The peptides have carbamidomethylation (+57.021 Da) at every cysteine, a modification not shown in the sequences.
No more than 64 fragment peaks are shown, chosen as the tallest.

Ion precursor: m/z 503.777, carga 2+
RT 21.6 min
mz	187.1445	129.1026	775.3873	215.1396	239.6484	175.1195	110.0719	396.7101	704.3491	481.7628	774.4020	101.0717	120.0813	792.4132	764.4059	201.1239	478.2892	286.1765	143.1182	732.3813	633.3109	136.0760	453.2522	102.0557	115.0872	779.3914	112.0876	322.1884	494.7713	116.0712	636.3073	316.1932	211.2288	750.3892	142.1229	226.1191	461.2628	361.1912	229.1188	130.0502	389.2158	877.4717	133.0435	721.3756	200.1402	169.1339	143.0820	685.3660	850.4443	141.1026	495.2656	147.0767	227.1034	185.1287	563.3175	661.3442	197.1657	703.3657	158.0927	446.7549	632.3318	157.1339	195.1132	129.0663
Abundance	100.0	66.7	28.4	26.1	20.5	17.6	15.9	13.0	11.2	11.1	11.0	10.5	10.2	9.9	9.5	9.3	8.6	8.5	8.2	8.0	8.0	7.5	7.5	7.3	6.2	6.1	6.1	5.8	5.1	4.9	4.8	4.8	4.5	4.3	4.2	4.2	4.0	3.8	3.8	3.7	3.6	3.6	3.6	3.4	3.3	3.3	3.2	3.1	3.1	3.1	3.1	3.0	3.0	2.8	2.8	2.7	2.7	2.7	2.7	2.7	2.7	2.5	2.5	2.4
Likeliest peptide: TIAAGDRFR
Confidence: very high
Chemical formula: C43H71N15O13 | Bond coverage: 6 of 8 | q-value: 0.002
Matched peaks:
y1: 175.1195
y2: 322.1884
y3: 478.2892
y6: 721.3756
y6^2: 361.1912
y7: 792.4132
y7^2: 396.7101
y8^2: 453.2522
b2: 215.1396
b3: 286.1765
b7: 685.3660
y1-NH3: 158.0927
y3-NH3: 461.2628
y5-H2O: 632.3318
y5-NH3: 633.3109
y6-H2O: 703.3657
y6-NH3: 704.3491
y7-H2O: 774.4020
y7-NH3: 775.3873
a2: 187.1445
precursor-H2O^2: 494.7713
precursor-NH3^2: 495.2656
int. AG-CO: 101.0717
int. AA-CO: 115.0872
int. AG: 129.0663
int. AA: 143.0820
int. IA-CO: 157.1339
int. IA: 185.1287
R-NH3 immonium: 112.0876
F immonium: 120.0813

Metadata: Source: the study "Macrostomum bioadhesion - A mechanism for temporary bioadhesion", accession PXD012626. Sample organism: Macrostomum lignano. Digestion protease: Lys-N. The instrument in this experiment was Q Exactive; ions were fragmented by HCD.